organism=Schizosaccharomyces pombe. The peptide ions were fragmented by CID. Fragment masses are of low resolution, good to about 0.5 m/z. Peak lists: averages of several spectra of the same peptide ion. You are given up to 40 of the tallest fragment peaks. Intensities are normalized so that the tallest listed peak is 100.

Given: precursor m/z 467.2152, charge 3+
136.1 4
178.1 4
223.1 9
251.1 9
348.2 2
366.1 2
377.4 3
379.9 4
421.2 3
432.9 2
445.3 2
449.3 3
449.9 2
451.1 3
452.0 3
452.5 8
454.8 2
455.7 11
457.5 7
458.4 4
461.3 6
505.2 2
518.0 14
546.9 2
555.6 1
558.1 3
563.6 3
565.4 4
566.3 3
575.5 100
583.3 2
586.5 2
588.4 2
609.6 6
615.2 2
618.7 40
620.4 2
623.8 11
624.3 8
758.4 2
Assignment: YSDIYSLHC(cam)NK, very high
PTMs: carbamidomethylation on C9
Formula: C61H90N16O20S
Monoisotopic mass: 1398.6238 Da
Explained intensity: 67%
Cleavages seen: 6 of 10
Protein match: Actin cytoskeleton-regulatory complex protein end3 (end3, Q9USZ7)
Assignments:
136.1 4 unknown
178.1 4 unknown
223.1 9 a2
251.1 9 b2
348.2 2 unknown
366.1 2 b3
377.4 3 unknown
379.9 4 y6 2+
421.2 3 y3
432.9 2 unknown
445.3 2 unknown
449.3 3 unknown
449.9 2 unknown
451.1 3 unknown
452.0 3 unknown
452.5 8 y7-H2O 2+
454.8 2 unknown
455.7 11 unknown
457.5 7 unknown
458.4 4 unknown
461.3 6 unknown
505.2 2 unknown
518.0 14 y8 2+
546.9 2 unknown
555.6 1 unknown
558.1 3 y4
563.6 3 unknown
565.4 4 unknown
566.3 3 unknown
575.5 100 y9 2+
583.3 2 unknown
586.5 2 unknown
588.4 2 unknown
609.6 6 unknown
615.2 2 unknown
618.7 40 y10 2+
620.4 2 unknown
623.8 11 unknown
624.3 8 b5-H2O
758.4 2 y6